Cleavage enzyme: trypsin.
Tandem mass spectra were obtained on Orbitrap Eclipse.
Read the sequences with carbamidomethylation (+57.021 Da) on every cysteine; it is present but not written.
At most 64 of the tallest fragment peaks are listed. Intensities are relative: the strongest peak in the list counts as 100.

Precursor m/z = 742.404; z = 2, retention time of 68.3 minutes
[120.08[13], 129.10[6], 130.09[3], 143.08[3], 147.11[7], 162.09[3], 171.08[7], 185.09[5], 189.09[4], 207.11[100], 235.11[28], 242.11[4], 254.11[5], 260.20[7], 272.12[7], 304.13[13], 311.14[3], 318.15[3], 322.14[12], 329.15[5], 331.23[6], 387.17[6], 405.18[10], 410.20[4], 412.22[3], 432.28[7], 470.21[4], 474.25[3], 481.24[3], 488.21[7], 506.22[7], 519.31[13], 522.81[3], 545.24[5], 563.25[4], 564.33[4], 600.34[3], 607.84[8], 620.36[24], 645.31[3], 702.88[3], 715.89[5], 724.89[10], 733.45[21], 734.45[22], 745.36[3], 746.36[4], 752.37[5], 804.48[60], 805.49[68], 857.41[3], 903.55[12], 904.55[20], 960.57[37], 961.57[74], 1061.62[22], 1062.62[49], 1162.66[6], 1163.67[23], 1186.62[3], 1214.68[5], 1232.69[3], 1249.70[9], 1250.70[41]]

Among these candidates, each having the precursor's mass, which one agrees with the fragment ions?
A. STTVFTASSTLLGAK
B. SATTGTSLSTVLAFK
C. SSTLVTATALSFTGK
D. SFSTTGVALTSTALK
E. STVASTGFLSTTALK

Choice D, SFSTTGVALTSTALK. b and y ions that find a matching peak: 2 for A, 1 for B, 1 for C, 15 for D and 7 for E.

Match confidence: near certain, 99%
Fragment assignments: {"imm F": 120.08, "y1-H2O": 129.10, "y1-NH3": 130.09, "y1": 147.11, "int ST-H2O": 171.08, "int ST": 189.09, "a2": 207.11, "b2": 235.11, "y2": 260.20, "b3-H2O": 304.13, "b3": 322.14, "y3": 331.23, "b4-H2O": 405.18, "y4": 432.28, "b5-H2O": 506.22, "y5": 519.31, "b6-H2O": 563.25, "y6": 620.36, "y7": 733.45, "y8": 804.48, "y9": 903.55, "y10": 960.57, "y11": 1061.62, "y12": 1162.66, "y13": 1249.70}